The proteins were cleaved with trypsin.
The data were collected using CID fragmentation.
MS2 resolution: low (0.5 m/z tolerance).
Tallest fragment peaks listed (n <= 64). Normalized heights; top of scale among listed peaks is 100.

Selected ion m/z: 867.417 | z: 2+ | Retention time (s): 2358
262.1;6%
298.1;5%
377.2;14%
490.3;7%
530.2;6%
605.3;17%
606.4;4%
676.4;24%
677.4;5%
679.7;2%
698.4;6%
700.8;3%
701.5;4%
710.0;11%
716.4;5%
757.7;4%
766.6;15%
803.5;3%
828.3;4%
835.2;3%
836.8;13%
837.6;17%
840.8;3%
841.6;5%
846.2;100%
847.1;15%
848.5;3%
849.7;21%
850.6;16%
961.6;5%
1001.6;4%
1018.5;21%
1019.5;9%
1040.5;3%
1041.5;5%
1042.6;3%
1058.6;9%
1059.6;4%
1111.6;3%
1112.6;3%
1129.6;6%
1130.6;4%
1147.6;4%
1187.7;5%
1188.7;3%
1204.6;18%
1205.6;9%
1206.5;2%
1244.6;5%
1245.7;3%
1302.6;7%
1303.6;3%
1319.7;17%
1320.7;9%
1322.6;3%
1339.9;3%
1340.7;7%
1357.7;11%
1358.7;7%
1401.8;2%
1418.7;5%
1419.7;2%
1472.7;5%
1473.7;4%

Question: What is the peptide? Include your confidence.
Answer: TTIVDGEGNK[Carbamyl]ADIDSR
Probability: 0.90

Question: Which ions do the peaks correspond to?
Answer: 676.4 (y6), 1018.5 (y9), 1204.6 (y11), 605.3 (y5), 1319.7 (y12), 766.6 (y14^2), 377.2 (y3), 710.0 (y13^2), 1357.7 (b13), 1058.6 (b10), 1019.5 (y9+i), 1320.7 (y12+i), 1205.6 (y11+i), 490.3 (y4), 1340.7 (b13-17), 1358.7 (b13+i), 1302.6 (y12-17), 698.4 (b7-18), 262.1 (y2), 530.2 (b5), 1244.6 (b12), 298.1 (b3-18), 1418.7 (y13), 716.4 (b7), 1041.5 (b10-17), 677.4 (y6+i), 1472.7 (b14), 961.6 (y8), 1059.6 (b10+i), 1473.7 (b14+i), 1147.6 (y10), 606.4 (y5+i), 1040.5 (b10-18), 1112.6 (b11-17), 1245.7 (b12+i), 1111.6 (b11-18), 1042.6 (b10-17+i), 1303.6 (y12-17+i), 1419.7 (y13+i)

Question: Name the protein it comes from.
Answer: Chaperonin GroEL (groEL, A0A1M5YVS5, Butyrivibrio fibrisolvens), residues 328 to 343.

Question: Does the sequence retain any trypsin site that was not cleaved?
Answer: No missed cleavages.